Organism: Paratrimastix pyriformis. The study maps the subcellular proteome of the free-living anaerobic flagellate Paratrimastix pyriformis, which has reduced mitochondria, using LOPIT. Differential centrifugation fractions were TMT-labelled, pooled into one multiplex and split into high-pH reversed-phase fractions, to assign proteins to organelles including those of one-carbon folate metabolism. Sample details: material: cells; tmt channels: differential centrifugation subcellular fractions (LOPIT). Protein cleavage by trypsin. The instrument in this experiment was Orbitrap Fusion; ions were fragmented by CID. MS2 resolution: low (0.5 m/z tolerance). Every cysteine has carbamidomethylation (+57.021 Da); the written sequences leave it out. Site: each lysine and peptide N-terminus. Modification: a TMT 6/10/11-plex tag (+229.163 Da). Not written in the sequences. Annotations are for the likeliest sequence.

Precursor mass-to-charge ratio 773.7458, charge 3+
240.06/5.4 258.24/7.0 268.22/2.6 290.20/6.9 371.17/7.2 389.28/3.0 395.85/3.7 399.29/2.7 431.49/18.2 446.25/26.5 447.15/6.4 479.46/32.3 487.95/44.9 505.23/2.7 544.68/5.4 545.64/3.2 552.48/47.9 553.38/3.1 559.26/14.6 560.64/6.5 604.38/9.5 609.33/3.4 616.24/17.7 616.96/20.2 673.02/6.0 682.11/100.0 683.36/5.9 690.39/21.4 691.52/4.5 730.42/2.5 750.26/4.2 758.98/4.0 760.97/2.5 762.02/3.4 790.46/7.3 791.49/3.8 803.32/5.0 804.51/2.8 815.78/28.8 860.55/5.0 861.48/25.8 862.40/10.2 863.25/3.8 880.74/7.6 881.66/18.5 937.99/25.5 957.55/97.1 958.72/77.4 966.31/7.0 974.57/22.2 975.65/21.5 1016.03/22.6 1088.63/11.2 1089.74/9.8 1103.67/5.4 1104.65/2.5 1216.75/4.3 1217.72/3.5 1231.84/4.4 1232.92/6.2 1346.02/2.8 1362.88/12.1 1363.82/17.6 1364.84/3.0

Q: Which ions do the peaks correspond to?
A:
  682.11 b10²⁺
  957.55 y9
  552.48 b8²⁺
  487.95 b7²⁺
  479.46 y9²⁺
  815.78 b13²⁺
  446.25 y4
  861.48 b6
  937.99 b15²⁺
  1016.03 b17²⁺
  974.57 b7
  690.39 y6
  431.49 b6²⁺
  616.24 b9²⁺
  559.26 y5
  1362.88 b10
  1088.63 y10
  862.40 b6+i
  1089.74 y10+i
  604.38 b4
  790.46 b5
  371.17 y3-H2O
  290.20 y2
  447.15 y4+i
  1103.67 b8
  860.55 y8
  803.32 y7
  691.52 y6+i
  1216.75 y11
  758.98 b12²⁺
  791.49 b5+i
  1217.72 y11+i
  389.28 y3
  804.51 y7+i
  505.23 b3
  1104.65 b8+i

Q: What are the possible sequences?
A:
  AGFVWAIEQMPGLMIGVDR (confident, 99%)